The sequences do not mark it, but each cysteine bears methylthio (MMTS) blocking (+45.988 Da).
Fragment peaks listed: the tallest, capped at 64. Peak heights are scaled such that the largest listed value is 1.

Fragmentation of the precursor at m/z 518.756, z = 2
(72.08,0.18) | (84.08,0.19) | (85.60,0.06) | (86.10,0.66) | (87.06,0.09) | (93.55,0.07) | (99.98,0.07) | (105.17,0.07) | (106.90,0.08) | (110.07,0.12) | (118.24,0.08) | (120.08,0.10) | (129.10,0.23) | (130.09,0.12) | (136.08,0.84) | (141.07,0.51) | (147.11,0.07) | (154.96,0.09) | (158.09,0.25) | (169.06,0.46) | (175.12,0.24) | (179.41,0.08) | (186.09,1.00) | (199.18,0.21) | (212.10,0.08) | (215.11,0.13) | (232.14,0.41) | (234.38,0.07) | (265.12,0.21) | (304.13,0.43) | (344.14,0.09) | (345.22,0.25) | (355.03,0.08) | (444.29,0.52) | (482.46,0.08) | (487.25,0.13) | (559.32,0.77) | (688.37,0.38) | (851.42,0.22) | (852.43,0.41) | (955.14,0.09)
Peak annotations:
  175.12 y1 +R
  232.14 y2 +G
  345.22 y3 +I
  444.29 y4 +V
  559.32 y5 +D
  688.37 y6 +E
  851.42 y7 +Y
  186.09 b2 +AN
  215.11 y2-NH3
  169.06 b2-NH3
  158.09 a2
  72.08 imm V
  86.10 imm L/I
  87.06 imm N
  136.08 imm Y
Possible sequences:
1. ANYEDVIGR	near certain
Backbone bonds with an ion: 7 of 8
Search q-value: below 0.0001
Order not shown by the fragments: A1-N2

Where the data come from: Material from Diaphorina citri was analysed. The study compares protein profiles of blue and non-blue (gray and yellow) color morphs of the Asian citrus psyllid, which differ in flight capacity and in how efficiently they transmit the Huanglongbing-associated bacterium. It also asks how infection with that bacterium changes the abundance of immunity-related proteins in each morph. The digest was prepared with trypsin. Run on Q Exactive.